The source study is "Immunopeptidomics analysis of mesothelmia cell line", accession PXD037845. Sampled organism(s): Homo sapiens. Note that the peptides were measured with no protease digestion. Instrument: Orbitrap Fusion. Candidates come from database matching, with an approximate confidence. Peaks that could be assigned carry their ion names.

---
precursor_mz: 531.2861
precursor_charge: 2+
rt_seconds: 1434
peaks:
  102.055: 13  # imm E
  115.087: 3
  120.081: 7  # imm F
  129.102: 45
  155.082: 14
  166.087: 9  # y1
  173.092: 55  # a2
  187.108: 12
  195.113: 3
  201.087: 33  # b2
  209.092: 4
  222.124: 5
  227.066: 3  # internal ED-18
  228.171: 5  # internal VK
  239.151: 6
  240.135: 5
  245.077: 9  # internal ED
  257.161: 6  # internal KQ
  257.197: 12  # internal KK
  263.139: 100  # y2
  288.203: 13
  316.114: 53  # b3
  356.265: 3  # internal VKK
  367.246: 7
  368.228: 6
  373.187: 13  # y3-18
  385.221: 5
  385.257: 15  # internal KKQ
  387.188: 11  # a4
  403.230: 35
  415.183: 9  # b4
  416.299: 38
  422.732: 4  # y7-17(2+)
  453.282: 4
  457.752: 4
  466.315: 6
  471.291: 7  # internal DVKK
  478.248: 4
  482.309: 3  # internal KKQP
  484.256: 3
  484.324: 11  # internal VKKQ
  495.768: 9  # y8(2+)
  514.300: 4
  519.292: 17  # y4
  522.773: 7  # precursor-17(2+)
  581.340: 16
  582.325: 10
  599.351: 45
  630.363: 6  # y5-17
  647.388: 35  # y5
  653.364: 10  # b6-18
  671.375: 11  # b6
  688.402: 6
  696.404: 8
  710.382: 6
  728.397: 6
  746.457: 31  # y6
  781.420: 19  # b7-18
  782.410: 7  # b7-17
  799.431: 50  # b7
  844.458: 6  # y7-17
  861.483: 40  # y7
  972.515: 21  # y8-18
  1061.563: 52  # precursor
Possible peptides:
1. AEDVKKQPF - secure, 99%
Modifications: none
Molecular formula: C48H76N12O15
Theoretical neutral mass: 1060.5553 Da
Precursor mass error: +2.2 ppm
Matched intensity: 68%
Bond coverage: 8 of 8
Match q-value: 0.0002
Protein: Serine/threonine-protein kinase N1 (PKN1, Q16512)